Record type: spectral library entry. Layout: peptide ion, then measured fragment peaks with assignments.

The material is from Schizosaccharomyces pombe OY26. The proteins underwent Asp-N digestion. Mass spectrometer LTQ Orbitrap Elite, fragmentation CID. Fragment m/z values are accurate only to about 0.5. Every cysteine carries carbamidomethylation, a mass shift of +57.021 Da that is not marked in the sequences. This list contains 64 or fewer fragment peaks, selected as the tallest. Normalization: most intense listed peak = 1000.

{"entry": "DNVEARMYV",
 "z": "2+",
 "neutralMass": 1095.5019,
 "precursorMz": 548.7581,
 "peaks": [[185.0,58],[212.0,84,"b2-H2O"],[230.0,360,"b2"],[244.0,69],[281.3,162,"y2"],[295.2,58],[301.1,56,"a3"],[329.1,210,"b3"],[343.4,52],[412.3,54,"y3"],[434.2,87,"y7++"],[441.1,99,"b4-NH3"],[451.3,57],[452.5,63],[454.9,48],[458.2,150,"b4"],[459.3,88],[463.6,229],[464.5,51],[467.5,196],[472.6,91],[476.3,898],[477.0,107],[481.7,249],[482.4,70],[488.3,46],[490.2,612,"b8++"],[490.8,135],[493.6,73],[503.2,50],[512.3,57],[515.6,73],[516.9,50],[521.9,49],[568.2,222,"y4"],[569.2,54,"y4 isotope"],[576.2,61],[578.5,65],[591.7,50],[593.6,64],[596.2,227],[597.4,46],[598.5,54],[605.8,47],[611.8,70],[612.6,68],[615.9,1000],[617.8,527],[639.3,480,"y5"],[640.2,105,"y5 isotope"],[646.1,80],[658.7,50],[685.3,167,"b6"],[686.2,59,"b6 isotope"],[754.3,103],[768.3,729,"y6"],[769.2,202,"y6 isotope"],[816.2,303,"b7"],[817.3,91,"b7 isotope"],[853.3,96],[867.3,241,"y7"],[868.3,66,"y7 isotope"],[979.3,229,"b8"],[980.5,110,"b8 isotope"]]}
Estimated probability: 99%

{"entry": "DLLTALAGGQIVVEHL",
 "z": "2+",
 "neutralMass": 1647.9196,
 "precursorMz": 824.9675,
 "peaks": [[269.0,57,"y2"],[342.2,28,"b3"],[366.2,43],[398.2,47,"y3"],[469.2,34],[494.2,28],[496.2,119,"b5-H2O"],[497.3,435,"y4"],[498.3,59,"y4 isotope"],[514.3,46,"b5"],[567.2,72],[568.6,28],[583.3,39],[585.2,56],[596.3,137,"y5"],[597.4,41,"y5 isotope"],[609.3,85,"b6-H2O"],[610.4,36,"b6-H2O isotope"],[627.4,135,"b6"],[628.6,45,"b6 isotope"],[642.5,43],[654.3,43,"y13++"],[680.4,191,"b7-H2O"],[681.3,72,"b7-H2O isotope"],[693.1,31],[698.4,251,"b7"],[699.5,61,"b7 isotope"],[709.4,108,"y6"],[710.4,39,"y6 isotope"],[711.2,43],[727.2,31],[737.6,106],[738.6,31],[755.4,118,"b8"],[756.4,41,"b8 isotope"],[759.7,133,"b15++"],[763.5,44],[785.5,44],[787.2,31],[794.4,43,"b9-H2O"],[837.5,46,"y7"],[860.9,33],[894.4,380,"y8"],[895.7,104],[913.6,34],[922.6,29],[934.6,33],[940.5,63,"b10"],[951.5,1000,"y9"],[952.7,406,"y9 isotope"],[1022.6,574,"y10"],[1023.6,162,"y10 isotope"],[1053.6,122,"b11"],[1054.7,83,"b11 isotope"],[1134.6,90,"b12-H2O"],[1135.6,204,"y11"],[1136.5,71,"y11 isotope"],[1152.7,411,"b12"],[1153.6,224,"b12 isotope"],[1206.6,51,"y12"],[1251.9,51],[1252.9,47],[1308.0,32],[1380.7,29,"b14"]]}
Estimated probability: 99%

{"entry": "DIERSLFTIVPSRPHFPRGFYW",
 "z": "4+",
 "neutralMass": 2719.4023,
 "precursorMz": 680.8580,
 "peaks": [[473.3,37],[481.7,25,"b8++"],[515.3,41,"y3"],[516.4,56],[524.5,16],[529.3,54],[538.6,20],[549.7,41],[556.7,11],[564.7,17],[578.9,30],[585.0,11],[647.3,11],[692.0,10],[700.2,25],[714.3,25,"b6"],[721.9,12],[725.3,13],[726.2,15],[729.6,14],[756.1,12],[758.4,12],[764.9,11],[773.6,100],[774.3,1000,"y12++"],[775.7,25],[788.5,16],[791.6,11],[793.9,11],[801.1,17],[823.7,215,"y13++"],[824.6,26],[825.7,34],[831.7,37],[833.9,13],[839.6,42],[840.5,12],[861.4,18],[877.7,10],[880.5,73],[930.4,13],[931.4,40],[944.5,33,"b8-H2O"],[945.5,19,"b8-H2O isotope"],[962.4,40,"b8"],[963.5,19,"b8 isotope"],[1075.6,38,"b9"],[1076.7,22,"b9 isotope"]]}
Estimated probability: 99%